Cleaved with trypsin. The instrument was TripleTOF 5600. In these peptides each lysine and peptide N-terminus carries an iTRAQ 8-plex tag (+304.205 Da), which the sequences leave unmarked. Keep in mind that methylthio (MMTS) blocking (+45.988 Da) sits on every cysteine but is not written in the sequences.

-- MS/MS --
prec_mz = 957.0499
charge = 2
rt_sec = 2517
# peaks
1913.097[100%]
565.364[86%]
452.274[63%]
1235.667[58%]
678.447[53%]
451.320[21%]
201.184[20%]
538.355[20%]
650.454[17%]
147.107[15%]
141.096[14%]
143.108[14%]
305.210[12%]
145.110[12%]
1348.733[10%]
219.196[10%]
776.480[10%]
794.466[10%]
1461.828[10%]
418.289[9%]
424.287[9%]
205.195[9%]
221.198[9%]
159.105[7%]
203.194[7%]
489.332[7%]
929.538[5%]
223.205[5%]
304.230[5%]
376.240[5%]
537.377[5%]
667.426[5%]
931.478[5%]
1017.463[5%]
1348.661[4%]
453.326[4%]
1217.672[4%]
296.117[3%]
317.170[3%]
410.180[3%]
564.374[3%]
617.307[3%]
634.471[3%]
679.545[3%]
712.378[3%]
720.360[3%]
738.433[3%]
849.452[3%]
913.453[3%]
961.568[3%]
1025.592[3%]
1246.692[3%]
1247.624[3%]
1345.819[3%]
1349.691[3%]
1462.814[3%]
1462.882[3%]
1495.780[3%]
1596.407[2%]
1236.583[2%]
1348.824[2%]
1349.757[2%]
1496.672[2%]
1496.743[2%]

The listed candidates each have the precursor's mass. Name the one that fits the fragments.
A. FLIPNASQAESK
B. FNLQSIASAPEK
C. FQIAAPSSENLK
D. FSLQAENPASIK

FLIPNASQAESK, labeled A. How many b and y ions match? 10 for A, 3 for B, 6 for C and 4 for D.

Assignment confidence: 99%
Marked peaks:
- y1, 451.320
- y2, 538.355
- y4, 738.433
- y9, 1235.667
- y10, 1348.733
- y11, 1461.828
- b1, 452.274
- b2, 565.364
- b3, 678.447
- b9, 1246.692
- y5-NH3, 849.452
- a1, 424.287
- a2, 537.377
- a3, 650.454
- parent, 1913.097